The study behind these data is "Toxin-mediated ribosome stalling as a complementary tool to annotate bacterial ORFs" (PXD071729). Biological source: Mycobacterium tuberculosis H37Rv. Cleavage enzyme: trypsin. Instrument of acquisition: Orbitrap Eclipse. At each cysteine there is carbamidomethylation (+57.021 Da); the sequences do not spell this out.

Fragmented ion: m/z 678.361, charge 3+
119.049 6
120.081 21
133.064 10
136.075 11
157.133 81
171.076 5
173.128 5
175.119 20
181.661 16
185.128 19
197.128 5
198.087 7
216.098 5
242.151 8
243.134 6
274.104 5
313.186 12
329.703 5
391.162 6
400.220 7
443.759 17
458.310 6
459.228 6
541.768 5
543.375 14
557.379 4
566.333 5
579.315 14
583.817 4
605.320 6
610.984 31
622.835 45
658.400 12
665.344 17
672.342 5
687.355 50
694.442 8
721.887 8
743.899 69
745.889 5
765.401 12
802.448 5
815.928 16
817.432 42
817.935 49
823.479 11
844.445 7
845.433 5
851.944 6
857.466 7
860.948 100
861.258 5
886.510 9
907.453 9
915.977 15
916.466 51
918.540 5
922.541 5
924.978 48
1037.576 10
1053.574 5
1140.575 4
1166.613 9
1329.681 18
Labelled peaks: y1 (175.12) | y4 (543.38) | y5 (658.40) | y5^2+ (329.70) | y7 (886.51) | y7^2+ (443.76) | y10^2+ (579.32) | y11^2+ (622.84) | y12^2+ (687.36) | y13^2+ (743.90) | y14^2+ (817.43) | y15^2+ (860.95) | y16^2+ (924.98) | b2 (185.13) | b3 (313.19) | b4 (400.22) | y15-H2O^2+ (851.94) | y16-H2O^2+ (915.98) | y16-NH3^2+ (916.47) | a2 (157.13) | internal QS-H2O (198.09) | internal QS (216.10) | internal LE (243.13) | internal ESG (274.10) | immonium F (120.08) | y14^2+ iso1 (817.94)
Peptide call: AIQSFLESGVDLDDVLRR (very high)
PTMs: none | Molecular formula: C88H145N25O30 | Calculated mass: 2032.0589 Da | Explained intensity: 70% | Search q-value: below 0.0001 | Measured neutral mass: 2032.061 Da | Order not fixed by the main ion series: A1-I2, G9-D11, L12-D13, V15-R17
Probable co-eluting peptide: AIGYTSIYEDVEHVALVR, 3+, precursor 679.02. Ions: b3 (242.15) | y4 (458.31) | y5 (557.38) | y7 (823.48) | y8 (922.54) | y9 (1037.58) | y10 (1166.61) | y11 (1329.68)